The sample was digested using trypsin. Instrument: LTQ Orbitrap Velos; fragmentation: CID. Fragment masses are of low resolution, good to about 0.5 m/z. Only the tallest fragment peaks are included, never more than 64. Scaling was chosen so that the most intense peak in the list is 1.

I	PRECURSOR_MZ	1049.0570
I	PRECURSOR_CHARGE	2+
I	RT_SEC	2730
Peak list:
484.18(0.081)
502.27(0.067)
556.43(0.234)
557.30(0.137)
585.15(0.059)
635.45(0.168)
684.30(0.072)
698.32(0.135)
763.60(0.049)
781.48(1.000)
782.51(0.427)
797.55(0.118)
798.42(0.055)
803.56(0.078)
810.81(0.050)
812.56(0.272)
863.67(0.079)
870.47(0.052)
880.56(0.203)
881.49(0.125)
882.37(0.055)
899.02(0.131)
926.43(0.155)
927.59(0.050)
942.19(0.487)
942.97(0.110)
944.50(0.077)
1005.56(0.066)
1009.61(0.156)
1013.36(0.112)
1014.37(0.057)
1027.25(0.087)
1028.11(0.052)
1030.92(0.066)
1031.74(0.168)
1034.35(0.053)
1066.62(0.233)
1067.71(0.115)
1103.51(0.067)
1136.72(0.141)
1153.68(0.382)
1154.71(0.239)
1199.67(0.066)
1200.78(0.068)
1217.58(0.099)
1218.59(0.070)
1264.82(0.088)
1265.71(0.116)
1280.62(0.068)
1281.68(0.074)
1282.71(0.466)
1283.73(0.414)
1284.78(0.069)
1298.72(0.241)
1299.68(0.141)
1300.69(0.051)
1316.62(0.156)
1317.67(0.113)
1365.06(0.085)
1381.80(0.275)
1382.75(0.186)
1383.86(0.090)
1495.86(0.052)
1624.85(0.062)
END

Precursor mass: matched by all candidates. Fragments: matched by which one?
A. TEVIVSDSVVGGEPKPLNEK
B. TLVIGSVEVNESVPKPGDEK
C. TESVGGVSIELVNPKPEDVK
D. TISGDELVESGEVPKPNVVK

Option D. The b and y ions that match come to 1 for A, 6 for B, 3 for C and 16 for D.

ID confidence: firm
What each peak is: 556.43 y5, 585.15 b6-H2O, 698.32 b7-H2O, 763.60 y7-H2O, 781.48 y7, 782.51 y7 isotope, 797.55 b8-H2O, 803.56 y15-H2O++, 812.56 y15++, 863.67 y8-NH3, 880.56 y8, 881.49 y8 isotope, 926.43 b9-H2O, 927.59 b9-H2O isotope, 942.19 y18++, 944.50 b9, 1009.61 y9, 1066.62 y10, 1067.71 y10 isotope, 1136.72 y11-NH3, 1153.68 y11, 1154.71 y11 isotope, 1199.67 b12-H2O, 1217.58 b12, 1218.59 b12 isotope, 1265.71 y12-NH3, 1282.71 y12, 1283.73 y12 isotope, 1316.62 b13, 1317.67 b13 isotope, 1381.80 y13, 1382.75 y13 isotope